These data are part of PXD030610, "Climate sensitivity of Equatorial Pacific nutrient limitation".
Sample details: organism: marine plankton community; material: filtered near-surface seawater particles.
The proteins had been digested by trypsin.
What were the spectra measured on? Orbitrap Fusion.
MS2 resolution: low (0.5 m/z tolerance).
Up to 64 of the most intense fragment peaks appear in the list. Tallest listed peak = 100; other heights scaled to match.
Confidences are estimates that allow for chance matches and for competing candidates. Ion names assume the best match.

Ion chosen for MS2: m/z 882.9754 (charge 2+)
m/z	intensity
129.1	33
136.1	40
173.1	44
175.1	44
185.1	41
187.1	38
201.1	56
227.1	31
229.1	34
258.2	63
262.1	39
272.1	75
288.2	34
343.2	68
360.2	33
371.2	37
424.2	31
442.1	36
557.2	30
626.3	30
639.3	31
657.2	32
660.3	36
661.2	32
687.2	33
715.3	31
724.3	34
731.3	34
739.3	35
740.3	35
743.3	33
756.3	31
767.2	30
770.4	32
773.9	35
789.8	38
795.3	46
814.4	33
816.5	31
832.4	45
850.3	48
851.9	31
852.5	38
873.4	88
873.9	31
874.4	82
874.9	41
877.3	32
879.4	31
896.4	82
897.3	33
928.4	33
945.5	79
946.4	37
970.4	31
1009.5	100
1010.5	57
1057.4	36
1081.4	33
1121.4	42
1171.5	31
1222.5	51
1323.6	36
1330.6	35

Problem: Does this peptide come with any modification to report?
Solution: Yes, the peptide has oxidation on M12 and oxidation on M14.

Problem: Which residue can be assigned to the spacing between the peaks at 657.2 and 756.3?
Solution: The gap amounts to 99.1; the matching residue is valine (V) at residue mass 99.1.

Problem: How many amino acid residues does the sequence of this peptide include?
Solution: It contains 17 residues.

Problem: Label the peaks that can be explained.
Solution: 175.1: y1 +R, 724.3: y6, 795.3: y7 +A, 896.4: y8 +T, 1009.5: y9 +L, 1222.5: y11 +NV, 1323.6: y12 +T, 832.4: y16++, 201.1: b2 +TV, 258.2: b3 +G, 371.2: b4 +L, 442.1: b5 +A, 657.2: b7 +TN, 756.3: b8 +V, 424.2: b5-H2O, 639.3: b7-H2O, 173.1: a2, 873.9: parent-H2O++, 897.3: y8 isotope, 1010.5: y9 isotope

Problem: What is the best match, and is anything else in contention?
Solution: TVGLATNVLTAM(ox)GM(ox)VVR
Estimated confidence: 0.99

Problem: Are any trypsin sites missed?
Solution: No missed cleavages.